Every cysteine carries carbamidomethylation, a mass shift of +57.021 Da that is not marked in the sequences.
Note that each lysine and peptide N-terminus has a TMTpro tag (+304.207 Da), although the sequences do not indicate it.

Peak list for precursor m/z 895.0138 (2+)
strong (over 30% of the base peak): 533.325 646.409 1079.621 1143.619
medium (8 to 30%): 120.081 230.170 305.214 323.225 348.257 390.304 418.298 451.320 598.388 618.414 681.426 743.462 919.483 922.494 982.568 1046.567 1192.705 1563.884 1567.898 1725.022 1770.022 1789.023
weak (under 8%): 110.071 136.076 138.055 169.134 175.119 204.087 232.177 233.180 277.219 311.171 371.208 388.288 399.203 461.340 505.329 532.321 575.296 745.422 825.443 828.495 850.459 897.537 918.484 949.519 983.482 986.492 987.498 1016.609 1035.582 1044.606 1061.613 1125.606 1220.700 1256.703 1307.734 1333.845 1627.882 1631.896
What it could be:
1) LDLPPGFM[Oxidation]FK (99%)
Mods: oxidation on M8
Molecular formula: C73[13C]14H135N13[15N]4O20S
Calculated monoisotopic mass: 1788.0141 Da
Precursor mass error: -0.6 ppm
Share of listed intensity explained: 68%
Bond coverage: 9 of 9
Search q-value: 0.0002
Protein match: Myc box-dependent-interacting protein 1 (Bin1, O08839)
Position in protein: 510-519
Organism: Rattus norvegicus
Residues whose order the peaks leave open: none
Annotated peaks:
120.081: imm(F)
305.214: intact tag
390.304: a1
399.203: int PPGF
418.298: b1
451.320: y1
505.329: a2
533.325: b2
598.388: y2
618.414: a3
646.409: b3
681.426: y3-CH4SO
743.462: b4
745.422: y3
828.495: y4-CH4SO
897.537: b6
949.519: y5
982.568: y6-CH4SO
1016.609: a7
1044.606: b7
1046.567: y6
1079.621: y7-CH4SO
1143.619: y7
1192.705: y8-CH4SO
1256.703: y8
1307.734: y9-CH4SO
1789.023: parent

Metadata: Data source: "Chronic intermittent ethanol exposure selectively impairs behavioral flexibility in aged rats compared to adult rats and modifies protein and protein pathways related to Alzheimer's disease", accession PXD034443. Organism of origin: Rattus norvegicus. Conditions of this sample: material: hippocampus; time: aged (70 weeks old at start); tmt mix: ethanol gavage and water gavage rats; fraction: 16. The proteins underwent trypsin digestion. The mass spectrometer was Q Exactive HF.